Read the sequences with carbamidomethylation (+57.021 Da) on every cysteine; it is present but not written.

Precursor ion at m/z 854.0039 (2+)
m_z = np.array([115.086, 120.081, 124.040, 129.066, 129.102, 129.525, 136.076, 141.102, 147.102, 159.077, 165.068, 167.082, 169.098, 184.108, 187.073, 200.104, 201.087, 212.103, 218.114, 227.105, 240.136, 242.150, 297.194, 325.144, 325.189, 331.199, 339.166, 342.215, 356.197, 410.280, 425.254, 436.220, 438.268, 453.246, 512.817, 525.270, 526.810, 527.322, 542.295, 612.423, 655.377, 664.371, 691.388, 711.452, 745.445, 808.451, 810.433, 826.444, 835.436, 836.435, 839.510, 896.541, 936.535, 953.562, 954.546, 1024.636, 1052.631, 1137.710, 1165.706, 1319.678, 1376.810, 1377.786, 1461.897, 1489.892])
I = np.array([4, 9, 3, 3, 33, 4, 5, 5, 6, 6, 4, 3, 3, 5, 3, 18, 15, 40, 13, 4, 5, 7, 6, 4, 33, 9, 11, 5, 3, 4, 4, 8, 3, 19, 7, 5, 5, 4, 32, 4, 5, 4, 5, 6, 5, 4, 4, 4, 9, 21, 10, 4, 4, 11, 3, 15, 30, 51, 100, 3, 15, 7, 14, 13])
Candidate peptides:
1. LGRVTIAQGGVLPNIQA [very strong]
Elemental formula: C75H131N23O22
Monoisotopic mass: 1705.9839 Da
Backbone bonds with an ion: 9 of 16
Residues the ladder does not order: L1-T5, I6-A7, P13-N14, Q16-A17
Peak annotations:
PN-CO internal	184.108
y2-H2O	200.104
y2-NH3	201.087
PN internal	212.103
y2	218.114
IQ internal	242.150
LPN internal	325.189
y3	331.199
PNIQ internal	453.246
y5-NH3	525.270
b11++	526.810
b5	527.322
y5	542.295
y6	655.377
b7	711.452
b15++	745.445
b8	839.510
b9	896.541
b10-NH3	936.535
b10	953.562
b11	1052.631
a12	1137.710
b12	1165.706
b14	1376.810
a15	1461.897
b15	1489.892

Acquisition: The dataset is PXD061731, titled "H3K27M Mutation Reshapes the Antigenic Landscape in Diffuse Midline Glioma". The origin of the sample is Homo sapiens. The study asks how the H3K27M histone mutation shapes HLA class I peptide presentation in paediatric diffuse midline glioma. Patient-derived H3K27M-mutant cell lines and isogenic lines with the mutant allele knocked out were profiled by immunopeptidomics, basal and after IFN-gamma stimulation. This subset holds the untreated BT245 parental and knockout samples, each as two acetonitrile fraction pools. Recorded for this sample: strain: BT245; material: cells; genotype: H3K27M mutant (parental); health: diffuse midline glioma, H3K27-altered; treatment: untreated; medium: tumour stem medium; extract: HLA class I immunoprecipitation (W6/32). There was no protease digestion in this experiment. Recorded with HCD fragmentation (instrument: Orbitrap Exploris 480).